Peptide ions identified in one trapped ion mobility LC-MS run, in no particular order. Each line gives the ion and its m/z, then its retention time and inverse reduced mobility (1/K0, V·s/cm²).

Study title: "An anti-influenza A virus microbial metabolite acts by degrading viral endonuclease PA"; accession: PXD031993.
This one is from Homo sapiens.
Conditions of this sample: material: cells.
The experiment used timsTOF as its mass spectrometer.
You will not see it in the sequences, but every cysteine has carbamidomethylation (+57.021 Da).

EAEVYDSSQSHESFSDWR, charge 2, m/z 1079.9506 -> 1/K0 1.226, RT 35.5 min
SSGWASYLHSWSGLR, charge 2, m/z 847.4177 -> 1/K0 1.121, RT 63.4 min
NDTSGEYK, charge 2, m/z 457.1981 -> 1/K0 0.801, RT 6.9 min
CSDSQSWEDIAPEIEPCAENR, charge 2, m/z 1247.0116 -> 1/K0 1.271, RT 57.7 min
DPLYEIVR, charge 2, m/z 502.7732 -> 1/K0 0.865, RT 48.5 min
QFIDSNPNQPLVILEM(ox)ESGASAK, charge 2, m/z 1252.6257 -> 1/K0 1.314, RT 70.5 min
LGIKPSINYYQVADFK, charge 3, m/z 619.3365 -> 1/K0 0.855, RT 55.6 min
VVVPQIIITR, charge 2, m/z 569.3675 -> 1/K0 0.905, RT 57.5 min
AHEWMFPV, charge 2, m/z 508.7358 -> 1/K0 0.835, RT 65.6 min
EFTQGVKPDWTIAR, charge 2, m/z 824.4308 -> 1/K0 1.088, RT 42.3 min
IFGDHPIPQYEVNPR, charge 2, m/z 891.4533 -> 1/K0 1.117, RT 40.3 min
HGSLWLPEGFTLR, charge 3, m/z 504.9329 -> 1/K0 0.845, RT 66.6 min
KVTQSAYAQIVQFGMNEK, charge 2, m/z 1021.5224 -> 1/K0 1.198, RT 51.3 min
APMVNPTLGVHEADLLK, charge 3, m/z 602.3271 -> 1/K0 0.937, RT 52.7 min
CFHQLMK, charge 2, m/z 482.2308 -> 1/K0 0.835, RT 13.3 min
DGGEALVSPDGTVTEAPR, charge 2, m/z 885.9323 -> 1/K0 1.109, RT 36.5 min
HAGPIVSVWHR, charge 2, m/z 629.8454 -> 1/K0 0.965, RT 24.8 min
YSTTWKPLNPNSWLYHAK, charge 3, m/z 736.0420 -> 1/K0 0.938, RT 55.2 min
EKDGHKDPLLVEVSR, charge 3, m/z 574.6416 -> 1/K0 0.814, RT 21.8 min
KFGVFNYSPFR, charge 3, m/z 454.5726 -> 1/K0 0.775, RT 55.7 min